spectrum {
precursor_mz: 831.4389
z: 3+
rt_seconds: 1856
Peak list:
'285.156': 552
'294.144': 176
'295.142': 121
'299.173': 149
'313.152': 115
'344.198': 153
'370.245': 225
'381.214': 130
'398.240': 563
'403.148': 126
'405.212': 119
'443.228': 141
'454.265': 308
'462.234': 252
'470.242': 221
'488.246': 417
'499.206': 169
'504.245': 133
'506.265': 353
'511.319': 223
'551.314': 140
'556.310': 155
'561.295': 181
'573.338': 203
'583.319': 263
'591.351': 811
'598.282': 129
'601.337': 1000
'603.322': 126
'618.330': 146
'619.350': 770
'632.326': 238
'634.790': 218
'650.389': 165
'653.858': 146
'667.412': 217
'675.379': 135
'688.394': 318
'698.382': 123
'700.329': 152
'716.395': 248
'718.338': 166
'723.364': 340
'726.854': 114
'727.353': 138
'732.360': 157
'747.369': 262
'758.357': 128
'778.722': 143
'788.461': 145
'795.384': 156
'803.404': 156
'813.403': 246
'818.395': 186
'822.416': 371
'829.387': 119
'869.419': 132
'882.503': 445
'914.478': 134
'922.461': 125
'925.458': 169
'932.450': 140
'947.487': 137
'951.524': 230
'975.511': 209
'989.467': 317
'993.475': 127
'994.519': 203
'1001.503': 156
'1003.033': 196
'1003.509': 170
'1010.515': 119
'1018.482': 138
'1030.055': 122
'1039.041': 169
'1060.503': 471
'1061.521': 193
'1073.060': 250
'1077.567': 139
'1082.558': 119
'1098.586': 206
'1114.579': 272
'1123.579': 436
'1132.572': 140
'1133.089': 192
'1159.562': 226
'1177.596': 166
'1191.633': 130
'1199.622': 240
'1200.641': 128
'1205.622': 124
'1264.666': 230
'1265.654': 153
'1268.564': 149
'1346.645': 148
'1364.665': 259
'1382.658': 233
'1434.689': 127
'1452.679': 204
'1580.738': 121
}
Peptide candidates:
- NLGLLGVNTPAGQAAERPSASASTLP | fairly confident, 90%
Modifications: none | Formula: C106H178N32O37 | Share of listed intensity explained: 19% | Bonds covered: 8 of 25 | Protein match: General secretion pathway protein A (MXAN_5765, Q1D0C1) | Location: 267-292 | Protein's organism: Myxococcus xanthus | Cleavage: one end was not made by the enzyme
What each peak is: 285.16 [b3] | 370.25 [a4] | 381.21 [b4-NH3] | 398.24 [b4] | 511.32 [b5] | 551.31 [b6-NH3] | 650.39 [b7-NH3] | 667.41 [b7] | 882.50 [b9] | 994.52 [b21-NH3++] | 1003.03 [b21++] | 1039.04 [y22-H2O++] | 1073.06 [b23-H2O++] | 1123.58 [b24-H2O++] | 1132.57 [b24++] | 1133.09 [y24++]

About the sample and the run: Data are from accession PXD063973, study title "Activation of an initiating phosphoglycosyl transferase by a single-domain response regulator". Sampled organism(s): Myxococcus xanthus DK 1622. Conditions of this sample: strain: DK1622 background; material: cells. Digestion: trypsin. Mass spectrometer Orbitrap Exploris 480, fragmentation HCD.